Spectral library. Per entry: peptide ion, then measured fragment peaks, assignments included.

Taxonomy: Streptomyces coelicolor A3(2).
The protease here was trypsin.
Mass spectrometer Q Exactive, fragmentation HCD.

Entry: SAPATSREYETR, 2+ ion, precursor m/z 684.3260
101.094 2
110.071 4
112.086 9 immonium R-NH3
113.070 3
115.086 2
130.320 2
131.081 17 a2
136.075 10 immonium Y
141.101 10 internal AP-CO
143.942 2
158.091 10 y1-NH3
160.042 3
168.659 2
169.096 15 internal AP
175.118 32 y1
178.052 27
178.400 2
210.023 31
228.513 3
232.138 9
246.078 5
252.131 3 internal PAT-H2O
256.128 2 b3
259.138 13 y2-NH3
262.857 2
269.048 2
270.143 3 internal PAT
276.164 100 y2
341.015 3
352.198 2
359.026 9
403.803 2
417.023 3
568.264 9 y4
587.775 11
596.777 23 y10-NH3^2
605.291 19 y10^2
606.790 12
607.803 3
614.786 5
650.306 3
662.316 9
662.808 5
666.805 3
669.827 4
675.316 25 parent-H2O^2
697.316 4 y5
800.397 3 b8
923.414 3 y7-NH3
935.427 4
948.424 4
981.450 4
1024.459 17 y8-NH3
1052.489 3
1064.486 14
1092.495 34 b10
1095.499 5 y9-NH3
1149.532 3
1192.534 3 y10-NH3
1211.563 4
Reliability: 0.99

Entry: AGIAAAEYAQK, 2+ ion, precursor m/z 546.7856
101.070 18 a2
102.055 7 immonium E
104.053 8
110.071 6
115.021 9
115.086 32
120.080 11
129.065 8 b2
129.102 66 y1-H2O
129.239 5
130.085 30 y1-NH3
136.075 52 immonium Y
137.151 4
141.540 5
143.081 27
143.117 11
147.111 45 y1
155.080 7
157.096 5
157.133 5
160.041 29
169.096 9
173.128 11
175.118 34
178.052 69
183.074 5
183.112 6
185.126 5
185.163 10
192.014 6
200.102 7
201.086 9
201.122 6
207.111 7
209.089 5
210.023 18
214.116 8 internal AAA
225.121 6
226.118 20
239.149 7
240.132 8
242.148 100 b3
247.106 8
257.159 20 y2-H2O
258.142 31 y2-NH3
260.192 6
262.054 30
268.163 7
272.121 9 internal AAE
275.169 10 y2
290.145 31
313.186 6 b4
341.216 44
343.155 7
346.136 7 internal AEY-H2O
346.205 23 y3
359.262 24
364.147 22 internal AEY
435.183 7 internal AAEY
443.264 5
455.076 6
509.268 22 y4
574.957 6
600.404 52
632.296 5
638.313 7 y5
708.872 11
709.350 26 y6
709.892 6
723.011 8
780.383 21 y7
842.259 5
851.417 23 y8
Reliability: 0.99

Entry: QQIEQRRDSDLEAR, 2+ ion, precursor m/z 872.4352
105.133 2
112.087 2 immonium R-NH3
129.101 6
146.091 3
173.336 3
173.730 3
175.118 15 y1
178.052 11
210.024 4
211.905 3
246.154 30 y2
428.013 3
488.279 37 y4
522.790 4
623.312 6 y10^2
628.796 5 b10^2
690.333 15 y6
723.073 4
727.881 4
785.373 5 b13^2
794.385 13
794.886 23
805.365 5 y7
833.408 4
833.908 10
842.414 13
842.920 18
845.917 4
851.418 6
854.425 18
854.919 36
863.429 47 parent-H2O^2
863.923 100 parent-NH3^2
1054.525 3 b8
1141.577 3 b9
1256.572 6 b10
1450.714 3
Reliability: 0.99

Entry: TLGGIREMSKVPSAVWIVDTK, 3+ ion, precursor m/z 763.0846
101.071 13
102.055 3 immonium E
104.053 28 immonium M
113.070 5
120.080 5
129.101 72 y1-H2O
130.085 22 y1-NH3
136.075 3
142.122 3
143.117 14 internal LG-CO
147.112 33 y1
157.096 11 internal PS-CO
159.076 3 internal SA
159.090 17 immonium W
160.078 3
167.080 15 internal PS-H2O
169.132 12
171.112 9 internal LG
173.128 10
175.118 11
183.111 4
185.091 9 internal PS
185.164 4
187.086 3
187.143 100 a2
197.126 17 b2-H2O
199.179 5
200.139 5
201.122 9
210.123 3
212.103 3
215.137 16 b2
216.133 5 internal SK
222.654 5
228.133 5 internal LGG
230.112 15
230.149 10 y2-H2O
233.094 3
238.117 18 internal PSA-H2O
246.179 14
248.159 47 y2
254.147 3 b3-H2O
256.127 31 internal PSA
272.105 4
272.172 10 internal WI-CO
280.164 22
284.196 3
286.153 9 internal VW
296.195 4
298.173 5
300.166 5 internal WI
327.201 16
329.177 3 b4
337.184 3
355.193 21 internal VPSA
363.184 11 y3
379.232 5
399.237 3 internal VWI
444.238 4 y4-H2O
446.292 4
462.252 15 y4
514.267 3
541.271 16 internal PSAVW
558.304 17 y10^2
573.326 5
575.333 13 y5
577.817 22 b11-H2O^2
586.819 29 b11^2
642.414 8
654.351 12 internal PSAVWI
727.392 3 b7
735.403 3
753.420 4
757.422 4
761.415 27 y6
828.436 15
829.429 5
859.437 49
868.448 5
877.977 14
931.514 12 y8
940.490 3
941.995 4
945.478 13 b9
946.467 9
962.502 16
982.524 4
983.531 11
993.520 4
1014.470 5
1018.540 16 y9
1037.539 3
1073.568 30 b10
1097.588 5 y10-H2O
1113.553 3
1114.528 4
1115.600 49 y10
1144.649 18
1154.620 5 b11-H2O
1172.630 24 b11
Reliability: 0.99